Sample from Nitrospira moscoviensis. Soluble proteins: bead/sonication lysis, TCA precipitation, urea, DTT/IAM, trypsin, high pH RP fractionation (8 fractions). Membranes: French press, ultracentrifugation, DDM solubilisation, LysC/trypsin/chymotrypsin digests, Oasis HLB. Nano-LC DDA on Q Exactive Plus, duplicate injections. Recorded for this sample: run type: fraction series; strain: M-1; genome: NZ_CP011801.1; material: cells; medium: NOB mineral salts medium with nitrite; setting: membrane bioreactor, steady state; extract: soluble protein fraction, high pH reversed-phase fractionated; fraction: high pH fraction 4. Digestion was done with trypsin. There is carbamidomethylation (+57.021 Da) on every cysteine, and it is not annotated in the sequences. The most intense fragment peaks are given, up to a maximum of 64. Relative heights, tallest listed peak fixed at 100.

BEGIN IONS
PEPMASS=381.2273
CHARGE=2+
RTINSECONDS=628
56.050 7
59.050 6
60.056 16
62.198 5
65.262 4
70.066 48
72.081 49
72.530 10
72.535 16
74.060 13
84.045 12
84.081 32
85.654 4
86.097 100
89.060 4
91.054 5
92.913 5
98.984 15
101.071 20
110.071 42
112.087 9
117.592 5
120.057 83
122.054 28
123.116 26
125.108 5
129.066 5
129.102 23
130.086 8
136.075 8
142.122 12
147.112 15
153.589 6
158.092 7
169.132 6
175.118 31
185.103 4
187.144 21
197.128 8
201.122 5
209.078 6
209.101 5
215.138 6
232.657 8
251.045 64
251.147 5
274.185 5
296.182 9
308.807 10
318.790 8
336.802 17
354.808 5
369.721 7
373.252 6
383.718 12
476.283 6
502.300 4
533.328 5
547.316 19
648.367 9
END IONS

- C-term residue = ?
  Arginine [R].

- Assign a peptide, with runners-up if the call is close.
  LTATTVR (high)

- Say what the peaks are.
  72.081 → imm(V)
74.060 → imm(T)
86.097 → imm(L/I)
112.087 → imm(R-NH3)
158.092 → y1-NH3
175.118 → y1
187.144 → a2
197.128 → b2-H2O
215.138 → b2
274.185 → y2
476.283 → y4
547.316 → y5
648.367 → y6

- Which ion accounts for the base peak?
  The ion imm(L/I) accounts for m/z 86.097: the immonium ion of leucine or isoleucine.